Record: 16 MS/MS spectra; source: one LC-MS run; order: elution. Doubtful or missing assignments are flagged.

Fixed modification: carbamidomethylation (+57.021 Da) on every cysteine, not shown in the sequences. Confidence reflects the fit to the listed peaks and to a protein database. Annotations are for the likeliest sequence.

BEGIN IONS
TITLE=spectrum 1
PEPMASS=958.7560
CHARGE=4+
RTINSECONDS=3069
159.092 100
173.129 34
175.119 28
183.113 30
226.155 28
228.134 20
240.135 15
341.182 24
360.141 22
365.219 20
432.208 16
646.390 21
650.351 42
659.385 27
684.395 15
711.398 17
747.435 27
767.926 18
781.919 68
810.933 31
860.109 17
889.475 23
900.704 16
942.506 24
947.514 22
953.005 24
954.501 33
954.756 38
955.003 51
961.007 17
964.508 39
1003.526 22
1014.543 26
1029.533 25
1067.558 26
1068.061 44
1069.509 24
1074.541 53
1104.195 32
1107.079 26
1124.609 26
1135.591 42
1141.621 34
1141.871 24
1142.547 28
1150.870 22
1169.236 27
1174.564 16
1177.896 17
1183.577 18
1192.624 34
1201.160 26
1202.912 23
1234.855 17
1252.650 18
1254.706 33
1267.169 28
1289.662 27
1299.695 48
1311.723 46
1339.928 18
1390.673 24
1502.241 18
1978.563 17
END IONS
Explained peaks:
y1	175.12
y6	646.39
y7	747.44
y10	1074.54
y12	1299.70
y12 2+	650.35
y18 2+	964.51
y20 2+	1107.08
y21 2+	1135.59
y22 2+	1192.62
y24 2+	1289.66
y24 3+	860.11
b3	360.14
b10	1141.62
b11	1254.71
b12	1311.72
b14 2+	781.92
b17 2+	953.01
b18 2+	1003.53
b19 2+	1067.56
b23 2+	1267.17
y7-H2O 2+	365.22
b10-NH3	1124.61
precursor-NH3 4+	954.50
int PK	226.16
int PKD	341.18
W immonium	159.09
precursor-NH3 4+ iso1	954.76
precursor-NH3 4+ iso2	955.00
b19 2+ iso1	1068.06
Sequence: [+42.0106]-SETLQLRGTLIGHNGWVTQIATNPKDPDTIISASR
Confidence: 0.90

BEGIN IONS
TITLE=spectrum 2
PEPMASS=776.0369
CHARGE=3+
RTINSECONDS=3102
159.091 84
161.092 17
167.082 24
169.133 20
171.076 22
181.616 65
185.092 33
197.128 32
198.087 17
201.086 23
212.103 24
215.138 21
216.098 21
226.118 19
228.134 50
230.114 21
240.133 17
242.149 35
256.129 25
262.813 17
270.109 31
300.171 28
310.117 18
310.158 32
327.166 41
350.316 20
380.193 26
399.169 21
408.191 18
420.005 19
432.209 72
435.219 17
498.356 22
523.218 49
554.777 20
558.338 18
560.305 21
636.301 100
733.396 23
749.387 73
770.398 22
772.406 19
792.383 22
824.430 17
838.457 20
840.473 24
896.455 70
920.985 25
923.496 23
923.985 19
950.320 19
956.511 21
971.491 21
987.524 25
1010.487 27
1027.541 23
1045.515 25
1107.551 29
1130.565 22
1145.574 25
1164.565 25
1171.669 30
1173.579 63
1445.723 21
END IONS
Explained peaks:
y3	408.19
y4	523.22
y5	636.30
y6	749.39
y7	896.46
y9	1107.55
y10	1164.57
b6	792.38
int GTG-H2O	198.09
int GTG	216.10
int TGP	256.13
int GPD	270.11
W immonium	159.09
Sequence: KIWCFGPDGTGPNFILDCTK
Confidence: 0.90

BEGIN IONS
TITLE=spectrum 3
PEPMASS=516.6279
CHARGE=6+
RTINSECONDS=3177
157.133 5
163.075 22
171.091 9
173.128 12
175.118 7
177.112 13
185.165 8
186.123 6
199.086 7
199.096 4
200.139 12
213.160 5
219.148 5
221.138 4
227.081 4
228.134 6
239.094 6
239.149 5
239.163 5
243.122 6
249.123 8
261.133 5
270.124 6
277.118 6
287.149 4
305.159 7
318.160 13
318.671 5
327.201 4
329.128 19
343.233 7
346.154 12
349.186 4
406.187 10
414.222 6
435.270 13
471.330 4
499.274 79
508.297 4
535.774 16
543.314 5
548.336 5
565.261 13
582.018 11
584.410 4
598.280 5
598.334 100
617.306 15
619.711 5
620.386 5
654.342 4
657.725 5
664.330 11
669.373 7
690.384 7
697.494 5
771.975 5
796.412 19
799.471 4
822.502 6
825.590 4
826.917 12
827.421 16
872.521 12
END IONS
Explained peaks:
y3	343.23
y4	471.33
y5	584.41
y6	697.49
y7	825.59
y14 3+	548.34
y15 2+	872.52
y15 3+	582.02
y16 3+	619.71
y17 3+	657.73
b2	186.12
b3	349.19
b5	565.26
b6	664.33
Sequence: GKYSEVFEAINITTTEKCVVKILKPVK
Confidence: 0.90

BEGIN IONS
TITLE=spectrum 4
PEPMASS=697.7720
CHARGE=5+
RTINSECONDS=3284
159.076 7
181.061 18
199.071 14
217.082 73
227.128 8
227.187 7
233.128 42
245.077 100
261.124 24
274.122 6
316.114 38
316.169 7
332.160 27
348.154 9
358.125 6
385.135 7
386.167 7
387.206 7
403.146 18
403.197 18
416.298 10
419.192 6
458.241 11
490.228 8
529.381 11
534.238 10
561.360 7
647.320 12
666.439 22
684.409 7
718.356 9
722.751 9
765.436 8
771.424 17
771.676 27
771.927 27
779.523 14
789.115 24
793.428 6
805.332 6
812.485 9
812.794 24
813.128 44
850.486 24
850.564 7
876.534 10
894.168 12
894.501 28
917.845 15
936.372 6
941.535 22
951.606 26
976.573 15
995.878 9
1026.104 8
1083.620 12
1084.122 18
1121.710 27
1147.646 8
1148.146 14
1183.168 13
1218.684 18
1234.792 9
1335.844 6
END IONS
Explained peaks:
y3	416.30
y4	529.38
y5	666.44
y6	779.52
y7	850.56
y8	951.61
y10	1121.71
y10 2+	561.36
y11	1234.79
y12	1335.84
y14 2+	812.49
y15 2+	876.53
y17 2+	976.57
y18 2+	1026.10
y18 3+	684.41
y19 2+	1083.62
y19 3+	722.75
y20 2+	1147.65
y20 3+	765.44
y21 2+	1183.17
y21 3+	789.12
y22 2+	1218.68
y22 3+	812.79
y23 3+	850.49
y24 3+	894.17
y25 3+	917.85
y26 3+	941.54
y27 3+	995.88
b2	245.08
b3	316.11
b4	403.15
b8	805.33
b9	936.37
b4-H2O	385.14
a2	217.08
int AS	159.08
int PY-CO	233.13
int PY	261.12
int AAM	274.12
int AML	316.17
int PYA	332.16
int SPY	348.15
int AAQD	386.17
int AAML	387.21
int PYAA	403.20
int ASPY	419.19
int PYAAM	534.24
int PYAAML	647.32
y22 3+ iso1	813.13
y24 3+ iso1	894.50
y19 2+ iso1	1084.12
y20 2+ iso1	1148.15
Sequence: DEASPYAAMLAAQDVAEKCKTLGITALHIKLR
Confidence: 0.99

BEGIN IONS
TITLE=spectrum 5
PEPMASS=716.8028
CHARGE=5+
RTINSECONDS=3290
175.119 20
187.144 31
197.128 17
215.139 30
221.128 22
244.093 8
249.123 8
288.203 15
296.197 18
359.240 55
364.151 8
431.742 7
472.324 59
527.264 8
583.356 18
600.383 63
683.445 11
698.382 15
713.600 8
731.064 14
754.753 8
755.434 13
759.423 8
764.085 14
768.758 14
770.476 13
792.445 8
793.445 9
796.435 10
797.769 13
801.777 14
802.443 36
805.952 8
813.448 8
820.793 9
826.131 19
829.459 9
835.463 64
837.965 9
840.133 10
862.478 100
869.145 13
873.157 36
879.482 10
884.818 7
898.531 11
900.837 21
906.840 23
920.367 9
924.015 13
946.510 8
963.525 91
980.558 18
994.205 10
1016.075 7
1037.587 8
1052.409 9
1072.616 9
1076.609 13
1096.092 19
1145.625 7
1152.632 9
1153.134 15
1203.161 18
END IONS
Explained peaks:
y1	175.12
y2	288.20
y3	359.24
y4	472.32
y5	600.38
y7	862.48
y7 2+	431.74
y8	963.53
y9	1076.61
b2	215.14
b21 3+	759.42
b22 2+	1203.16
b22 3+	802.44
b23 3+	835.46
b24 3+	873.16
b25 3+	906.84
b27 3+	994.21
y5-NH3	583.36
y6-NH3	698.38
b2-H2O	197.13
b3-H2O	296.20
b5-H2O	527.26
b18-NH3 2+	1037.59
b19-H2O 2+	1072.62
a2	187.14
int TF-CO	221.13
int DQ	244.09
int TF	249.12
int TFD	364.15
Sequence: LTVCALHVTQTARERILKAGGEVLTFDQLALR
Confidence: 0.90

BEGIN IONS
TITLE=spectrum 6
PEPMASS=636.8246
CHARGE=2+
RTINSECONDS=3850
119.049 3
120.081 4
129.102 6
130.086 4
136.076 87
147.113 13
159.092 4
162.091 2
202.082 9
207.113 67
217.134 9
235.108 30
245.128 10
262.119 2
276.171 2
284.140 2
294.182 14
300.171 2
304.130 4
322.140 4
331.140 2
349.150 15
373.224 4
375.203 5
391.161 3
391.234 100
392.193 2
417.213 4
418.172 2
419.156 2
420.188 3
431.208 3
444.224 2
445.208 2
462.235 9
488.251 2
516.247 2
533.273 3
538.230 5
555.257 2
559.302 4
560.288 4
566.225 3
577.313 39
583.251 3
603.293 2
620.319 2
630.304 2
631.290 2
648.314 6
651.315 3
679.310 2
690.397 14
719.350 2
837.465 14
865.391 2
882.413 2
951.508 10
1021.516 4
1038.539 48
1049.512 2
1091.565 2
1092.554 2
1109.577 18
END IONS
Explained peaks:
y1	147.11
y2	294.18
y3	391.23
y4	577.31
y5	690.40
y6	837.47
y7	951.51
y8	1038.54
y9	1109.58
b2	235.11
b3	322.14
b5	583.25
b7	882.41
y1-H2O	129.10
y1-NH3	130.09
y2-H2O	276.17
y3-H2O	373.22
y4-H2O	559.30
y4-NH3	560.29
y8-NH3	1021.52
y9-H2O	1091.57
y9-NH3	1092.55
b3-H2O	304.13
b4-H2O	418.17
b4-NH3	419.16
b5-NH3	566.23
b6-NH3	679.31
b7-NH3	865.39
a2	207.11
a5	555.26
int SN	202.08
int PF-CO	217.13
int PF	245.13
int NF	262.12
int WP	284.14
int LW	300.17
int SNF-H2O	331.14
int SNF	349.15
int NFL	375.20
int ASNF	420.19
int WPF	431.21
int SNFL	462.24
F immonium	120.08
Y immonium	136.08
W immonium	159.09
Sequence: YASNFLWPFK
Confidence: 0.99

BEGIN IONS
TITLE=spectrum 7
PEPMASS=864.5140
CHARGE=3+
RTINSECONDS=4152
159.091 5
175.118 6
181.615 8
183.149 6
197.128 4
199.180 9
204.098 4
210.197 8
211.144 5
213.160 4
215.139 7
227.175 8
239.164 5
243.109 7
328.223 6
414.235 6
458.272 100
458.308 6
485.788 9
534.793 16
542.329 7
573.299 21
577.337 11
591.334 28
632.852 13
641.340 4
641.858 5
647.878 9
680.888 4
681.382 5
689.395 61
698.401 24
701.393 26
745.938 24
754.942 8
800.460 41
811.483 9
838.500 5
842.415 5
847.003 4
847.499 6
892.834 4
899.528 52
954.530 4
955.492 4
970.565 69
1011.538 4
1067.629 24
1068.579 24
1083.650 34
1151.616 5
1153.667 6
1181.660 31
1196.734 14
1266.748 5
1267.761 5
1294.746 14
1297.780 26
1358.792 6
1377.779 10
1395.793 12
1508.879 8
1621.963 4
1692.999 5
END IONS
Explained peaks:
y1	175.12
y4	458.27
y5	573.30
y6	701.39
y7	800.46
y8	899.53
y9	970.57
y9 2+	485.79
y10	1083.65
y10 2+	542.33
y11	1196.73
y12	1297.78
b2	227.18
b9	954.53
b10	1068.58
b10 2+	534.79
b11	1181.66
b11 2+	591.33
b12	1294.75
b12 2+	647.88
b13	1395.79
b13 2+	698.40
b14	1508.88
b14 2+	754.94
b15	1621.96
b15 2+	811.48
b16	1693.00
b16 2+	847.00
b20 2+	1067.63
b13-H2O	1377.78
b13-H2O 2+	689.40
b14-H2O 2+	745.94
a2	199.18
a3	328.22
a11	1153.67
a12	1266.75
int PV	197.13
int IT	215.14
b16 2+ iso1	847.50
a12 iso1	1267.76
Sequence: ILENLRGGTNIITLLAVVKDPVSR
Confidence: 0.99

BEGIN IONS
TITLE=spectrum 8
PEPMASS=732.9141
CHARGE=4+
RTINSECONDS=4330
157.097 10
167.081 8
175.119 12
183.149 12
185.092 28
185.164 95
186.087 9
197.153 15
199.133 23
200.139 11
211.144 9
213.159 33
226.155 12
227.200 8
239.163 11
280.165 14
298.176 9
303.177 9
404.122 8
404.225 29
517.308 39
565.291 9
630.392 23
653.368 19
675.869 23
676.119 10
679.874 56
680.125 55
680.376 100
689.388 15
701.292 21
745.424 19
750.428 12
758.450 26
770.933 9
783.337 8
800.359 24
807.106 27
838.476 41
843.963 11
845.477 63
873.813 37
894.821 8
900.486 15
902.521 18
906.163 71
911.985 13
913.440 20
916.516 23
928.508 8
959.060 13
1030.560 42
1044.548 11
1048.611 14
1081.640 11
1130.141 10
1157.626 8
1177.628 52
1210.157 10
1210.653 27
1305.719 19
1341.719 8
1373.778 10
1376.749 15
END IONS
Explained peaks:
y1	175.12
y2	303.18
y3	404.23
y4	517.31
y5	630.39
y6	758.45
y7	845.48
y8	916.52
y9	1030.56
y10	1177.63
y11	1305.72
y11 2+	653.37
y12	1376.75
y13 2+	745.42
y15 2+	838.48
y16 2+	902.52
y17 2+	959.06
y20 2+	1130.14
y21 2+	1210.16
y21 3+	807.11
y23 3+	873.81
y24 3+	906.16
b2	213.16
b8	913.44
y12-H2O 2+	679.87
y12-NH3 2+	680.38
a2	185.16
int PS-CO	157.10
int PS-H2O	167.08
int LP-CO	183.15
int PS	185.09
int NA	186.09
int AK	200.14
int LP	211.14
int LPS-H2O	280.17
int LPS	298.18
int CNE	404.12
int PSICNE	701.29
y21 2+ iso1	1210.65
Sequence: VLPSICNEVLKSVIAKFNASQLITQR
Confidence: 0.99

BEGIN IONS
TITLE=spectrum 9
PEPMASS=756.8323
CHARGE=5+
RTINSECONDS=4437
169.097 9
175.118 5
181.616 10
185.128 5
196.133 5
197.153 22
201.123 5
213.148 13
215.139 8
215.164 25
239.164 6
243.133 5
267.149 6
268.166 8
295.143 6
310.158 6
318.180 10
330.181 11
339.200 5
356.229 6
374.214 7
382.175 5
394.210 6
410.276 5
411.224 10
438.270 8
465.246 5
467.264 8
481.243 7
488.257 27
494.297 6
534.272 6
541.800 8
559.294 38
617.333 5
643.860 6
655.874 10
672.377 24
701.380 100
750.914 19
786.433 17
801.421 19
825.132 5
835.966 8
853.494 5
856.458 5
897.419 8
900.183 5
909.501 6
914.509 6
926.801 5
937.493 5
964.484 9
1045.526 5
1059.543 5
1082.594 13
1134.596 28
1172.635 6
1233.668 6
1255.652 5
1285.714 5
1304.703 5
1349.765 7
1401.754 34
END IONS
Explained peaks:
y1	175.12
y3	374.21
y4	488.26
y5	559.29
y6	672.38
y7	801.42
y8	914.51
y10	1082.59
y10 2+	541.80
b4	356.23
b10	1059.54
b11	1172.64
b12	1285.71
b25 2+	1349.77
b25 3+	900.18
b4-NH3	339.20
b5-H2O	467.26
int PALE	411.22
Sequence: GAKVEFQDALLLLSEKKISSVQSIIPALELANAQR
Confidence: 0.90

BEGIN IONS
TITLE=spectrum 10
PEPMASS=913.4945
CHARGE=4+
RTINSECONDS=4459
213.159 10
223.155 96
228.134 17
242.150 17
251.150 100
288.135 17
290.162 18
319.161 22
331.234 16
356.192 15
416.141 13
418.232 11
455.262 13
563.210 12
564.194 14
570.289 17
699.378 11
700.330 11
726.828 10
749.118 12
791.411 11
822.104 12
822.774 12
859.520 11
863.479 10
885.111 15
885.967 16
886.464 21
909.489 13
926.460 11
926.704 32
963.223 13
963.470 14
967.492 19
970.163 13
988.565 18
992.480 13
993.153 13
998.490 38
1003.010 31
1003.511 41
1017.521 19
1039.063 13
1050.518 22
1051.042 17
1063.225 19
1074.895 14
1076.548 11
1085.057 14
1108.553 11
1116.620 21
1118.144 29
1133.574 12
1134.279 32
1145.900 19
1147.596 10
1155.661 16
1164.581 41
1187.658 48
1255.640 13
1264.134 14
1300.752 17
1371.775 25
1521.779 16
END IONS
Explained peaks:
y3	331.23
y8	859.52
y9	988.57
y10	1116.62
y11	1187.66
y12	1300.75
y13	1371.78
y24 3+	909.49
y30 3+	1134.28
b2	251.15
b6	699.38
b15 2+	885.97
b16 2+	967.49
b17 2+	1003.01
b18 2+	1076.55
b21 3+	822.10
a2	223.16
b15 2+ iso1	886.46
b17 2+ iso1	1003.51
Sequence: HITIFSPEGRLYQVEYAFKAIAQENITTVALK
Confidence: 0.90

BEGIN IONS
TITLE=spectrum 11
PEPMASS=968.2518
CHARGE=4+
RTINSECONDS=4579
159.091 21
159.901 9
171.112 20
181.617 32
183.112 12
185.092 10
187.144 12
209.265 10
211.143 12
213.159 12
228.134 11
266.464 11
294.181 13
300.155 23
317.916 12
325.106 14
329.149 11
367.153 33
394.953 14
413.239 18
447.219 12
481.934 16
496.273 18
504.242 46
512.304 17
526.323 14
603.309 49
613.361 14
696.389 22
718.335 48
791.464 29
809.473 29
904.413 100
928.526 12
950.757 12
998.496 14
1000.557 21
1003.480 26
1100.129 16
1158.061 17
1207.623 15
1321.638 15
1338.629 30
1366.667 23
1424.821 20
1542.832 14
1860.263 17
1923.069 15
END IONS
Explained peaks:
y4	447.22
y5	504.24
y6	603.31
y7	718.34
y8	904.41
y9	1003.48
y12	1338.63
y20 2+	1158.06
y24 2+	1366.67
b2	171.11
b3	300.16
b4	413.24
b5	512.30
b7-H2O	696.39
b8-H2O	809.47
int IP	211.14
int IV	213.16
int NI	228.13
W immonium	159.09
Sequence: LGEIVTTIPTIGFNVETVEYKNISFTVWDVGGQDK
Confidence: 0.90

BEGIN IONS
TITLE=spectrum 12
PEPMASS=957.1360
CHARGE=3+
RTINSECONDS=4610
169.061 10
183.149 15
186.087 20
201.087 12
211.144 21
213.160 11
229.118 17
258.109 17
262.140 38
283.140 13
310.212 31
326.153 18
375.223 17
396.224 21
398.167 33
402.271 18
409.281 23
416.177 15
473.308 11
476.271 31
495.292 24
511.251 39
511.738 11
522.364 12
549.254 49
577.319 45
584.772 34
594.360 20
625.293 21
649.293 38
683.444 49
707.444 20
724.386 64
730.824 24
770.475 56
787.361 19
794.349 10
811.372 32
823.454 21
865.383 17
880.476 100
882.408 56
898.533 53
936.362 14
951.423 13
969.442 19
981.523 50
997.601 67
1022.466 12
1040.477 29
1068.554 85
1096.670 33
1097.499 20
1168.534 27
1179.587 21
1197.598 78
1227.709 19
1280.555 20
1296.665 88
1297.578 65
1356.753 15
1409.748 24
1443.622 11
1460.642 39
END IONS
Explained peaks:
y2	262.14
y3	375.22
y4	476.27
y5	577.32
y6	724.39
y7	823.45
y8	880.48
y9	981.52
y10	1068.55
y11	1197.60
y12	1296.67
y13	1409.75
b4	398.17
b5	511.25
b6	625.29
b7	811.37
b8	882.41
b9	969.44
b10	1040.48
b11	1097.50
b12	1168.53
b13	1297.58
b14	1460.64
y11-H2O	1179.59
b7-NH3	794.35
b8-NH3	865.38
b9-H2O	951.42
b10-H2O	1022.47
b13-NH3	1280.56
b14-NH3	1443.62
int AN	186.09
int AE	201.09
int IV	213.16
int VE	229.12
int GAE	258.11
int PAN	283.14
int PANI	396.22
Sequence: DPANINWASAGAEYIVESTGVFTTIDK
Confidence: 0.80
Other possibilities: PDANINWASAGAEYIVESTGVFTTIDK (0.15)

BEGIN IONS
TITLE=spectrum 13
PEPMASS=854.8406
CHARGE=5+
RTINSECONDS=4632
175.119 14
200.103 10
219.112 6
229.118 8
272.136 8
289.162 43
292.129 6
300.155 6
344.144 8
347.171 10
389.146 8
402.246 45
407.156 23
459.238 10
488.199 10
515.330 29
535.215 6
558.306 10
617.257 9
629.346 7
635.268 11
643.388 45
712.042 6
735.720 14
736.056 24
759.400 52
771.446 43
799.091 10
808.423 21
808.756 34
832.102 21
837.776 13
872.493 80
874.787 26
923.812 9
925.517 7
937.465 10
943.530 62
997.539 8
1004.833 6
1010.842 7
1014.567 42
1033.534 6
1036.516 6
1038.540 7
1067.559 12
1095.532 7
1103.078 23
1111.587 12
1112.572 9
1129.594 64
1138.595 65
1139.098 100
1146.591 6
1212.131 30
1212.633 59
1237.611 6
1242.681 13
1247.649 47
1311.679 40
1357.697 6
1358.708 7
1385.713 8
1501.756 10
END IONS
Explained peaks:
y1	175.12
y2	289.16
y3	402.25
y4	515.33
y5	643.39
y6	771.45
y7	872.49
y8	943.53
y9	1014.57
y10	1129.59
y11	1242.68
y12	1357.70
y14	1501.76
b4	459.24
b5	558.31
b6	629.35
b19 2+	1067.56
b19 3+	712.04
b20 2+	1103.08
b20 3+	735.72
b21 2+	1138.60
b21 3+	759.40
b22 2+	1212.13
b22 3+	808.42
b23 2+	1247.65
b23 3+	832.10
b24 2+	1311.68
b24 3+	874.79
b25 3+	923.81
y2-NH3	272.14
y8-H2O	925.52
y9-NH3	997.54
y10-H2O	1111.59
y10-NH3	1112.57
int AQ	200.10
int AF	219.11
int EV	229.12
int QY	292.13
int EVA	300.16
int DLD	344.14
int FAQ	347.17
int FGSD	407.16
b20 3+ iso1	736.06
b22 3+ iso1	808.76
b21 2+ iso1	1139.10
b22 2+ iso1	1212.63
y12 iso1	1358.71
Sequence: AMKQVAGSMKLELAQYREVAAFAQFGSDLDAATQQLLNR
Confidence: 0.99

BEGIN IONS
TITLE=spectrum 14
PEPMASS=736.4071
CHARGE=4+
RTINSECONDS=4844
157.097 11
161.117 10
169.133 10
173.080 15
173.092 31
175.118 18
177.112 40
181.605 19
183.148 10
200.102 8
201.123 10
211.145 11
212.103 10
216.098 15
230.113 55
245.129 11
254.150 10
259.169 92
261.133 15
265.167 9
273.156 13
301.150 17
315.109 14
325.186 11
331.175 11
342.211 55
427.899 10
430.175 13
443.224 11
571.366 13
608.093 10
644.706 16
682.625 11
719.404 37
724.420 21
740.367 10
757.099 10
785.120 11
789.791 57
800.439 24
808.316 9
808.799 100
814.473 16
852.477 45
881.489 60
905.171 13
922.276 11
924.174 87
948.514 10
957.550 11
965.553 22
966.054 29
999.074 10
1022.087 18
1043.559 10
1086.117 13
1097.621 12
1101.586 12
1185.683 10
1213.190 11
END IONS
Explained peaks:
y1	175.12
y17 2+	965.55
y18 2+	1022.09
y19 2+	1086.12
y19 3+	724.42
y21 3+	789.79
y22 3+	808.80
y23 3+	852.48
y24 3+	881.49
y25 3+	905.17
y26 3+	924.17
b2	173.09
b3	230.11
b4	301.15
b3-H2O	212.10
a4	273.16
int GV	157.10
int LP-CO	183.15
int AGA	200.10
int LP	211.15
int GAS	216.10
int GPV	254.15
int PVQ	325.19
y17 2+ iso1	966.05
Sequence: TAGASMGPVQLGFVAGVILRERLPAFER
Confidence: 0.90

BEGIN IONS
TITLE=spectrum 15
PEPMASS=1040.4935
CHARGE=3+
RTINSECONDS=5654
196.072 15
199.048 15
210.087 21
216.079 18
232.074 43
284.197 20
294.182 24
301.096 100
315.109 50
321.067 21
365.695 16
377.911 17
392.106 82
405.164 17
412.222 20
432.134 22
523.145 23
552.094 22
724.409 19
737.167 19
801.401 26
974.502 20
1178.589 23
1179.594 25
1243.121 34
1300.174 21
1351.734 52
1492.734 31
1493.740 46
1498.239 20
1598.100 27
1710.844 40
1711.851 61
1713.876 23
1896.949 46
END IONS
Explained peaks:
y2	294.18
y9	1178.59
y12	1492.73
y14	1710.84
y16	1896.95
b2	232.07
b3	392.11
b4	523.15
int CML	405.16
y9 iso1	1179.59
y12 iso1	1493.74
y14 iso1	1711.85
Sequence: ACCMLSNTTAISVAFSNLSYKFDLMFK
Confidence: 0.90

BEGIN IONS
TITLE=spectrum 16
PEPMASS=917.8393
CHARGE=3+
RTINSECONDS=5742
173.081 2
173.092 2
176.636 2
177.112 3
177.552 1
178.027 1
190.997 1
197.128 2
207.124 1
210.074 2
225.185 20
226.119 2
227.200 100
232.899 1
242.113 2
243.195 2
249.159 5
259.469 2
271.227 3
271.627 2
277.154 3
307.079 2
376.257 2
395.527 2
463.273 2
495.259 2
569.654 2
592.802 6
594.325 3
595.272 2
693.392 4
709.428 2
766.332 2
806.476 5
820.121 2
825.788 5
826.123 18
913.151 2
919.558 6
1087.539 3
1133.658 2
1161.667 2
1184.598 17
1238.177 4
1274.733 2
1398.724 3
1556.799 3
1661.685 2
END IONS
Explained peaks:
y5	595.27
y9	1087.54
y10	1184.60
y10 2+	592.80
y12	1398.72
y14	1556.80
y23 2+	1238.18
y23 3+	825.79
b2	277.15
a2	249.16
Sequence: YLPPATQVVLISATLPHEILEMTSK
Confidence: 0.90

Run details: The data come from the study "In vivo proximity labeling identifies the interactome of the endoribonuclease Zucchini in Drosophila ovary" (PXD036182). The sample is from Drosophila melanogaster. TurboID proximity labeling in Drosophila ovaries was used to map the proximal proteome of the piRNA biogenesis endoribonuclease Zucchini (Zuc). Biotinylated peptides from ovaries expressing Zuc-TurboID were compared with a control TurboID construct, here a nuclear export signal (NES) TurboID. Recorded for this sample: material: ovary; extract: streptavidin-enriched biotinylated peptides. Protein cleavage by trypsin. How were the spectra acquired? On Orbitrap Eclipse, using HCD.